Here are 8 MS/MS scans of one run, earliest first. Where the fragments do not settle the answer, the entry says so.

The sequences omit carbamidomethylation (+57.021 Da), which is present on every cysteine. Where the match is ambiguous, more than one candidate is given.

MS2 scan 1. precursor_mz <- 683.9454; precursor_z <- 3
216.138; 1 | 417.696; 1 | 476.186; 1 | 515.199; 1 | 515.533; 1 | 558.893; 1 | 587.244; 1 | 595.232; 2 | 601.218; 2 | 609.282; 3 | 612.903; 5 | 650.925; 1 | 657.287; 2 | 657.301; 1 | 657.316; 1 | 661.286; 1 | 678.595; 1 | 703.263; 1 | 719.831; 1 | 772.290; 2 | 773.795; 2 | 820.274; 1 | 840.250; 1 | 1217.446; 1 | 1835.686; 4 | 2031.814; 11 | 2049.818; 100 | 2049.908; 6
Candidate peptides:
1) TLYEHY[+79.9663]SGGESHNSSSSK - 0.50
2) none of these - 0.50
What each peak is: {"216.138": "y2-H2O+", "609.282": "y6+", "772.290": "y14++", "1217.446": "b10+", "1835.686": "y16+", "2049.818": "precursor+"}

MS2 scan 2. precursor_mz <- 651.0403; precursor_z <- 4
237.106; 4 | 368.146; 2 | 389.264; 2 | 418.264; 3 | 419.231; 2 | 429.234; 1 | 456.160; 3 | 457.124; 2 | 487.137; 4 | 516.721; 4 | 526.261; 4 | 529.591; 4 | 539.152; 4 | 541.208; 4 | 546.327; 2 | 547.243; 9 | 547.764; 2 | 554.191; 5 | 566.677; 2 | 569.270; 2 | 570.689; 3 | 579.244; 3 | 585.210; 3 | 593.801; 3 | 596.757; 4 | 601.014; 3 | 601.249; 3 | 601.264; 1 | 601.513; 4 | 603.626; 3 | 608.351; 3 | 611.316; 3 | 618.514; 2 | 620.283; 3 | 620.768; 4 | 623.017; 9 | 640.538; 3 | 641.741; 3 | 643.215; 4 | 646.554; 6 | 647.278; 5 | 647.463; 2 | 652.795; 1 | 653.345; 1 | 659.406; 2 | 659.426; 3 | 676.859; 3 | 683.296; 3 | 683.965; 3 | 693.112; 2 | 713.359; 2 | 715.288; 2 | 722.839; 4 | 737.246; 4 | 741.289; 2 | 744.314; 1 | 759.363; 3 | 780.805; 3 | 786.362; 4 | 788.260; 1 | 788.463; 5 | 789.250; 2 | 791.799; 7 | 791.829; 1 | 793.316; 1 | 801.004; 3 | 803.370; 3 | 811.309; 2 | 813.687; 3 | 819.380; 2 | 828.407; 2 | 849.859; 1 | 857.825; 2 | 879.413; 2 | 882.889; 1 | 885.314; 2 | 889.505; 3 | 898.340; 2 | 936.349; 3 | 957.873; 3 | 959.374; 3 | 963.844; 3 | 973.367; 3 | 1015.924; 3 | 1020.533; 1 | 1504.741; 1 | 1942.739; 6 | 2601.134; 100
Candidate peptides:
1) LSSEHY[+79.9663]SSQSHGNSMTELKPSSK - 0.80
2) none of these - 0.20
What each peak is: {"541.208": "b9-H2O++", "546.327": "y5+", "585.210": "b10-NH3++", "601.014": "y21++++", "601.264": "y21++++ M+1", "601.513": "y21++++ M+2", "611.316": "y11++", "659.406": "y6+", "683.296": "y18+++", "788.463": "y7+", "801.004": "y21+++", "889.505": "y8+", "898.340": "b16-H2O++", "1015.924": "y18-NH3++", "1020.533": "y9+", "1942.739": "b17+", "2601.134": "precursor+"}

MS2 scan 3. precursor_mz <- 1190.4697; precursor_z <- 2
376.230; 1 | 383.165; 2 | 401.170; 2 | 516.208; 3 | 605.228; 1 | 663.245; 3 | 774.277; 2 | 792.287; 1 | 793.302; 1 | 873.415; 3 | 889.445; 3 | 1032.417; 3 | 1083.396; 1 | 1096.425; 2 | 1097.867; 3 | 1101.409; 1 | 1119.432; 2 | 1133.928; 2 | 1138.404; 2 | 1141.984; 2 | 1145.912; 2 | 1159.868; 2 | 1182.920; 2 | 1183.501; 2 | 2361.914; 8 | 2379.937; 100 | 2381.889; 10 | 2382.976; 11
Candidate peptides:
1) TSTEDEEPTEEY[+79.9663]ENVGNAASK - 0.85
2) none of these - 0.15
What each peak is: {"401.170": "b4-H2O+", "663.245": "b6+", "774.277": "b7-H2O+", "792.287": "b7+", "889.445": "y9+", "1096.425": "y19++", "1101.409": "b10-H2O+", "1119.432": "b10+", "2379.937": "precursor+"}

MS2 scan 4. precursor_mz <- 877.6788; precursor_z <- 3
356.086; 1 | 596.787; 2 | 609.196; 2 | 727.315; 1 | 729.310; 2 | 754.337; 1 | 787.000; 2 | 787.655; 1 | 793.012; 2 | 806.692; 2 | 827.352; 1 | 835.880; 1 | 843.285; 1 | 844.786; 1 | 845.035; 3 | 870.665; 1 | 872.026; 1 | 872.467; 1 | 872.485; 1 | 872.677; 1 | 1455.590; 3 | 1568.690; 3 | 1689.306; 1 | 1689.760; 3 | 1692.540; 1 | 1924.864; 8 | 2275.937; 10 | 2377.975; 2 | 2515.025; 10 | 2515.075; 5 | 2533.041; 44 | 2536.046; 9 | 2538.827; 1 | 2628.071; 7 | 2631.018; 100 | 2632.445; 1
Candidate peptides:
1) S[+79.9663]STPSS[+79.9663]PTGTSSSDSGGHHIGWGER - 0.20
2) SST[+79.9663]PSS[+79.9663]PTGTSSSDSGGHHIGWGER - 0.15
3) SS[+79.9663]TPSS[+79.9663]PTGTSSSDSGGHHIGWGER - 0.10
4) S[+79.9663]STPS[+79.9663]SPTGTSSSDSGGHHIGWGER - 0.05
5) none of these - 0.50
Localization is not certain.
What each peak is for the first candidate: {"356.086": "b3+", "596.787": "y11++", "609.196": "b6-H3PO4+", "1568.690": "y15+", "1924.864": "y19+", "2275.937": "y22+", "2631.018": "precursor+"}

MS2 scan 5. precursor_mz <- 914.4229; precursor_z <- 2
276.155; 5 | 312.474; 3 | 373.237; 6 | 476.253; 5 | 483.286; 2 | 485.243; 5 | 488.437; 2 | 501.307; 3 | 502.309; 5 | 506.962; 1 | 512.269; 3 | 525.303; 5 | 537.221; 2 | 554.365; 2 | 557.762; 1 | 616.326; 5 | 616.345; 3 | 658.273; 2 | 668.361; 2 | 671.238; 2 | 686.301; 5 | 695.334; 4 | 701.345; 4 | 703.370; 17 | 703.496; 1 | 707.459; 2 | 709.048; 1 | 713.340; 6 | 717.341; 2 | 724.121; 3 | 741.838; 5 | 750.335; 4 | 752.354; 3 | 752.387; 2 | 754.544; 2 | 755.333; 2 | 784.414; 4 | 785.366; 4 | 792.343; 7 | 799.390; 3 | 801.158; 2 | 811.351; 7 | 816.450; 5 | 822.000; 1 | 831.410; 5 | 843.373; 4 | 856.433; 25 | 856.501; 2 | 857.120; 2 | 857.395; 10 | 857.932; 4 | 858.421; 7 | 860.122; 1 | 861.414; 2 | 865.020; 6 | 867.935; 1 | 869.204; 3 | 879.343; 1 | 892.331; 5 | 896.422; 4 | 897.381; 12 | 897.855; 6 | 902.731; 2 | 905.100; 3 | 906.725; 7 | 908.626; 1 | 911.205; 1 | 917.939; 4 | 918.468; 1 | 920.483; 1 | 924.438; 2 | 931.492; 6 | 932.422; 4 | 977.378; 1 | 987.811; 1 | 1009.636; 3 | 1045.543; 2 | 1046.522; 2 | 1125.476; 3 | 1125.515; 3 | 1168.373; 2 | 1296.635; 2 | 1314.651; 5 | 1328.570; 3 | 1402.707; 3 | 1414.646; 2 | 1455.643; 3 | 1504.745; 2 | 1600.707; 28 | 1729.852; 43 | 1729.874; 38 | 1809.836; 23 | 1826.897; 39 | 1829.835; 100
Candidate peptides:
1) NLTSSS[+79.9663]LNDISDKPEK - 0.25
2) NLTSS[+79.9663]SLNDISDKPEK - 0.25
3) NLTS[+79.9663]SSLNDISDKPEK - 0.25
4) NLTSSSLNDIS[+79.9663]DKPEK - 0.25
Localization is not certain.
What each peak is for the first candidate: {"276.155": "y2+", "483.286": "y4-H2O+", "485.243": "b5-H2O+", "501.307": "y4+", "616.326": "y5+", "701.345": "y13-H3PO4++", "703.370": "y6+", "750.335": "y13++", "792.343": "y14-NH3++", "799.390": "b8-H3PO4+", "816.450": "y7+", "857.395": "y15++", "897.381": "b8+", "1125.476": "b10+", "1314.651": "y12-H3PO4+", "1455.643": "b13+", "1600.707": "y14+"}

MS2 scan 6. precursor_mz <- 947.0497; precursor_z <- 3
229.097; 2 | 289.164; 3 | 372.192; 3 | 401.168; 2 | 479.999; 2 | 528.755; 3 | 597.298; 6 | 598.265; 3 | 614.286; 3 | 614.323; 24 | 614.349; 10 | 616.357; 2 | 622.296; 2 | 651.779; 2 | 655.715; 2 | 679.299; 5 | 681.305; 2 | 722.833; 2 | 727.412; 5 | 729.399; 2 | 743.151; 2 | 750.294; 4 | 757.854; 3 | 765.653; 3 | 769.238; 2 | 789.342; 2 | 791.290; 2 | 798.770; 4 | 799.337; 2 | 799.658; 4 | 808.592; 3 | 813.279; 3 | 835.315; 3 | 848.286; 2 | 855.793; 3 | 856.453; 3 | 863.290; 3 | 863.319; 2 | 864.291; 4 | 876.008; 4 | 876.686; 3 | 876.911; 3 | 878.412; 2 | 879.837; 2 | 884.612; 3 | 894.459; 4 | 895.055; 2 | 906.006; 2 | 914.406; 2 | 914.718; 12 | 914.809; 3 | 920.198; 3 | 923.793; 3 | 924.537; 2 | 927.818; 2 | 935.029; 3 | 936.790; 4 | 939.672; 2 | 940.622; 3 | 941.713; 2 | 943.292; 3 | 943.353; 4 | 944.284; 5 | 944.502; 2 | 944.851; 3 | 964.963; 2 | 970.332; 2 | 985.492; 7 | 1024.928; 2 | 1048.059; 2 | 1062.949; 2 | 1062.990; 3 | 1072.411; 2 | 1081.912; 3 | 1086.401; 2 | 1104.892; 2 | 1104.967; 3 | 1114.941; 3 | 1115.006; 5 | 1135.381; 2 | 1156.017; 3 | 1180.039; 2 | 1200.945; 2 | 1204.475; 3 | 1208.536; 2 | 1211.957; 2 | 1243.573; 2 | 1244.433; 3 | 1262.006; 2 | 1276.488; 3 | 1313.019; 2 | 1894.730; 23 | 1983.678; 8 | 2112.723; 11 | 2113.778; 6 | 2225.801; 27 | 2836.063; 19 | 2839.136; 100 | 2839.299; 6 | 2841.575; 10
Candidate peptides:
1) S[+79.9663]QTTTERDSDT[+79.9663]DVEEEELPVENR - 0.45
2) S[+79.9663]QTTTERDS[+79.9663]DTDVEEEELPVENR - 0.10
3) SQTT[+79.9663]TERDSDT[+79.9663]DVEEEELPVENR - 0.05
4) SQTTT[+79.9663]ERDSDT[+79.9663]DVEEEELPVENR - 0.05
5) none of these - 0.35
Localization is not certain.
What each peak is for the first candidate: {"289.164": "y2+", "597.298": "y5-NH3+", "614.323": "y5+", "622.296": "y10++", "727.412": "y6+", "798.770": "b13++", "856.453": "y7+", "863.290": "b14++", "927.818": "b15++", "943.353": "b16-H3PO4++", "985.492": "y8+", "1086.401": "b9+", "1104.892": "b18-NH3++", "1243.573": "y10+", "1983.678": "b16+", "2112.723": "b17+", "2225.801": "b18+"}

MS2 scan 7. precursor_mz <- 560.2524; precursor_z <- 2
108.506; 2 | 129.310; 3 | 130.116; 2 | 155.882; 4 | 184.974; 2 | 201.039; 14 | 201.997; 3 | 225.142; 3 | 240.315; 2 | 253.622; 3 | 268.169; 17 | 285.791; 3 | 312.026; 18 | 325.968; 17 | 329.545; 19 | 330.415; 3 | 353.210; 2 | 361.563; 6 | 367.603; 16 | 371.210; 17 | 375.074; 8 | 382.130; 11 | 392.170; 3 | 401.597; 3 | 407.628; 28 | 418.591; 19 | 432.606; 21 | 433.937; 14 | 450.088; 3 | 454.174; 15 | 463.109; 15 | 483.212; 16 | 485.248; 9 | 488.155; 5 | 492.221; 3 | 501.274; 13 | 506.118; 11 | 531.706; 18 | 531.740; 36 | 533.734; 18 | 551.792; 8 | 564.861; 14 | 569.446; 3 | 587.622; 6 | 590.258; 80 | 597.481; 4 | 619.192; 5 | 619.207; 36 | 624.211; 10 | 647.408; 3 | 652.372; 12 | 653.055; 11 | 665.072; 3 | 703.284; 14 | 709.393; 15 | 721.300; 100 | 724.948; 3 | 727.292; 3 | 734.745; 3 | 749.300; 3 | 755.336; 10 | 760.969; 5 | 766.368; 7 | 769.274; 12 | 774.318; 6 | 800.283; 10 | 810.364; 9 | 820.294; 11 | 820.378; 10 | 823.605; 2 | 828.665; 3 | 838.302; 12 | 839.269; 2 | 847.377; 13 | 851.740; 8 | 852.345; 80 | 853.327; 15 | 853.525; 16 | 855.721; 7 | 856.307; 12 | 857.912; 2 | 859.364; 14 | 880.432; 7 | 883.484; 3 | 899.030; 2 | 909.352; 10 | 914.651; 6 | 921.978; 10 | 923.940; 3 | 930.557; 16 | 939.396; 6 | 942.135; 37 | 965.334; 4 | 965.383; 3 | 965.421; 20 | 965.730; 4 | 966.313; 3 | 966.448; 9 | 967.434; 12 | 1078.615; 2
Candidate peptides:
1) GPLMMY[+79.9663]ISK - 0.95
What each peak is: {"268.169": "b3+", "483.212": "y7++", "506.118": "internal MMY[+79.9663]", "531.740": "y8++", "590.258": "y4+", "703.284": "y5-H2O+", "721.300": "y5+", "852.345": "y6+", "965.421": "y7+"}

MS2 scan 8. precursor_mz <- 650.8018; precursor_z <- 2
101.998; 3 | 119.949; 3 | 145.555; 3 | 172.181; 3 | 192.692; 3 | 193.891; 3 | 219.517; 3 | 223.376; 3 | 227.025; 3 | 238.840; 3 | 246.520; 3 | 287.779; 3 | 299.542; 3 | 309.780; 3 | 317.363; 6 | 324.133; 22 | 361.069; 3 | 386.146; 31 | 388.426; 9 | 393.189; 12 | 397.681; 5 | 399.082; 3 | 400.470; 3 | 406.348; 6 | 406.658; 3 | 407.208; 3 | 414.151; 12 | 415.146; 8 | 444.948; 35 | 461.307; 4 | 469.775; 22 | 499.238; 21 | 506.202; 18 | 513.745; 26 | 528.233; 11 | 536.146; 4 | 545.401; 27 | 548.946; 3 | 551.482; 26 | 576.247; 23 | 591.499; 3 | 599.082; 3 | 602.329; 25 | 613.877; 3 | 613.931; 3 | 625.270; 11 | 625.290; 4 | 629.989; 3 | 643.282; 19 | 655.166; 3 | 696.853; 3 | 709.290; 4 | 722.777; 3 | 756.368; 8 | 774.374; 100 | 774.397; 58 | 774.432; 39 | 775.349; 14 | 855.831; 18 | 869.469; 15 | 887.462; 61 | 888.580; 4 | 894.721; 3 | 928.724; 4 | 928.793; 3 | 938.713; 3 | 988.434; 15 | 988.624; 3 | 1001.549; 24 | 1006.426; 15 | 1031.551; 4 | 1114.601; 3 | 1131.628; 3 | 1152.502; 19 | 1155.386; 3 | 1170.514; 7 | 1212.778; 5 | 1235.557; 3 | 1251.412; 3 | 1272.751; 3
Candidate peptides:
1) Y[+79.9663]GLLPSHASYL - 0.85
2) none of these - 0.15
What each peak is: {"386.146": "a3+", "393.189": "internal PSHA", "414.151": "b3+", "576.247": "b10-H2O++", "643.282": "internal PSHASY", "756.368": "y7-H2O+", "774.374": "y7+", "869.469": "y8-H2O+", "887.462": "y8+", "988.434": "b9-H2O+", "1006.426": "b9+"}

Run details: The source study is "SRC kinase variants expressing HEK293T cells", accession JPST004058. The specimen is from Homo sapiens. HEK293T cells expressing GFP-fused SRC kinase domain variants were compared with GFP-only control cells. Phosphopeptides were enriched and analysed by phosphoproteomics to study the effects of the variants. Recorded for this sample: strain: HEK293T; material: cell lysate; extract: TiO2 phosphopeptide enrichment. Proteolysis was carried out with trypsin.